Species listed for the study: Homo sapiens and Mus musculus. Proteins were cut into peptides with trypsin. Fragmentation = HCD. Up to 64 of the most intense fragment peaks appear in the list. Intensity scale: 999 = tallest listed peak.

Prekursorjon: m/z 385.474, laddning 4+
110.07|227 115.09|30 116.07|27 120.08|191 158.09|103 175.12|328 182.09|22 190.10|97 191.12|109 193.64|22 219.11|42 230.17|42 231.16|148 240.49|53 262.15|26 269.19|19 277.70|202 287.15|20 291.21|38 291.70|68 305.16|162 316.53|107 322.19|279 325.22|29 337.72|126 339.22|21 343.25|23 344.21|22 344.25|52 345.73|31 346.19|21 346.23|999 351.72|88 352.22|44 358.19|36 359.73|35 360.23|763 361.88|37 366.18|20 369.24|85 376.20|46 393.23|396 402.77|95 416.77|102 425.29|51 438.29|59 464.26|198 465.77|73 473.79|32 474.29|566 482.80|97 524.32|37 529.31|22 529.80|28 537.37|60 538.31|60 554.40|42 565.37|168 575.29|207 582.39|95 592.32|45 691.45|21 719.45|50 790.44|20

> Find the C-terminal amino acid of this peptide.
Arginine (R).

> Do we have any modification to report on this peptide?
Yes. What should be reported: a TMT 6/10/11-plex tag on the N-terminus.

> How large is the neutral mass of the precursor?
1537.867 Da, the result of (m/z minus 1.00728) times 4.

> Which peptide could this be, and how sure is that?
{"[TMT6plex]-RPVHLDQAAFR": "99%"}

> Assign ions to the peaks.
imm(H) = 110.07, imm(F) = 120.08, y1-17 = 158.09, y1 = 175.12, internal AF-28 = 191.12, b1(2+) = 193.64, internal AF = 219.11, intact tag = 230.17, b4(3+) = 240.49, b3(2+) = 291.70, y2-17 = 305.16, b6(3+) = 316.53, y2 = 322.19, b4-17(2+) = 351.72, b4(2+) = 360.23, internal HLD = 366.18, y3-17 = 376.20, y3 = 393.23, b5(2+) = 416.77, y4 = 464.26, b6-17(2+) = 465.77, b6(2+) = 474.29, b7-18(2+) = 529.31, b7-17(2+) = 529.80, b7(2+) = 538.31, a3 = 554.40, b3-17 = 565.37, y5-17 = 575.29, b3 = 582.39, y5 = 592.32, a4 = 691.45, b4 = 719.45